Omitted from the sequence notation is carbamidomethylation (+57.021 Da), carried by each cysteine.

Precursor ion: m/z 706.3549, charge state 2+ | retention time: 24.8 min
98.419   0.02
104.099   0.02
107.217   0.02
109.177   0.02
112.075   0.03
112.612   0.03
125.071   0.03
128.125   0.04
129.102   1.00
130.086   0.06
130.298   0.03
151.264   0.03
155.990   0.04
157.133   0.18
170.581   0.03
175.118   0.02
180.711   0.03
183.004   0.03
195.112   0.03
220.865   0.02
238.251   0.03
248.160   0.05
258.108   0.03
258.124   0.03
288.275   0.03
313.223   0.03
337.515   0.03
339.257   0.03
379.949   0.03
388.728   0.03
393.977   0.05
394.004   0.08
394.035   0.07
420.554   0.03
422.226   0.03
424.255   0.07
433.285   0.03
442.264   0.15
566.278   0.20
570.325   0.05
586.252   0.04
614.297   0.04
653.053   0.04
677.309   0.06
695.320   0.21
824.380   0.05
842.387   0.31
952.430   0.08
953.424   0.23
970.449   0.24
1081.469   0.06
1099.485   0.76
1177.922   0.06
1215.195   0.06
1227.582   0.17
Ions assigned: y2 +TK at 248.160, y4 +SS at 422.226, y6 +SG at 566.278, y7 +E at 695.320, y8 +F at 842.387, y9 +Q at 970.449, y10 +E at 1099.485, y11 +K at 1227.582, y11++ at 614.297, b3 +ALK at 313.223, b4 +E at 442.264, b5 +Q at 570.325, y1-H2O at 129.102, y1-NH3 at 130.086, y7-H2O at 677.309, y8-H2O at 824.380, y9-H2O at 952.430, y9-NH3 at 953.424, y10-H2O at 1081.469, b4-H2O at 424.255, a2 at 157.133, int EQ at 258.108
Peptide call: ALKEQFESGSSTK 99%
PTMs: none
Chemical formula: C60H98N16O23
Monoisotopic mass: 1410.6991 Da
Share of listed intensity explained: 78%
Backbone bonds with an ion: 8 of 12
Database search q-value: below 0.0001
Order not shown by the fragments: A1-L2, S8-G9, T12-K13

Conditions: The sample was obtained from Schistosoma mansoni. The sample: material: esophageal fragment of adult worm; time: adult, 45 days after mouse infection. Proteolysis was carried out with trypsin. The experiment used Q Exactive HF as its mass spectrometer.